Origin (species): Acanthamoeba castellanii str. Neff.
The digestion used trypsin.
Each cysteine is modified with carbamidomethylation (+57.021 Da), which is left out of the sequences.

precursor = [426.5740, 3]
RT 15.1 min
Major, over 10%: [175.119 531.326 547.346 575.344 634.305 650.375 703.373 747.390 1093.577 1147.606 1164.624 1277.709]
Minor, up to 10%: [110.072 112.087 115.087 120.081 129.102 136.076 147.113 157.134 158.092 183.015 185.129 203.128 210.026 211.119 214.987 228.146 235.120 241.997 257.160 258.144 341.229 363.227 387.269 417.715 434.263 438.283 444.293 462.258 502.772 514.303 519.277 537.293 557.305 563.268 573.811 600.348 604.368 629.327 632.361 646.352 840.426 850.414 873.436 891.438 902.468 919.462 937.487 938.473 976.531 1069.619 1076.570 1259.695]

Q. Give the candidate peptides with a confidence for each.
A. IARPHGN(deam)SGLVR [99%]

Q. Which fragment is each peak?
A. 110.07: imm H, 112.09: imm R-NH3, 157.13: a(2), 158.09: y(1)-NH3, 175.12: y(1), 185.13: b(2), 228.15: int(AR), 235.12: int(PH), 257.16: y(2)-NH3, 258.14: int(SGL), 341.23: b(3), 387.27: y(3), 417.72: b(8)(2+), 438.28: b(4), 444.29: y(4), 462.26: int(ARPH), 502.77: b(10)(2+), 514.30: y(5)-NH3, 531.33: y(5), 547.35: a(5), 573.81: y(11)-H2O(2+), 575.34: b(5), 604.37: a(6), 629.33: y(6)-NH3, 632.36: b(6), 646.35: y(6), 703.37: y(7), 747.39: b(7), 840.43: y(8), 873.44: b(9)-H2O, 891.44: b(9), 937.49: y(9), 1076.57: y(10)-NH3, 1093.58: y(10), 1147.61: y(11)-NH3, 1164.62: y(11), 1277.71: p

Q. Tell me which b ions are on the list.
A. b2, b3, b4, b5, b6, b7, b8, b9 and b10.

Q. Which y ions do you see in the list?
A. y1, y3, y4, y5, y6, y7, y8, y9, y10 and y11.

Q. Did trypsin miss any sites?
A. No site was missed.

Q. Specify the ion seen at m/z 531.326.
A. The ion at m/z 531.326 is y(5), corresponding to the last 5 residues (SGLVR), charge 1+.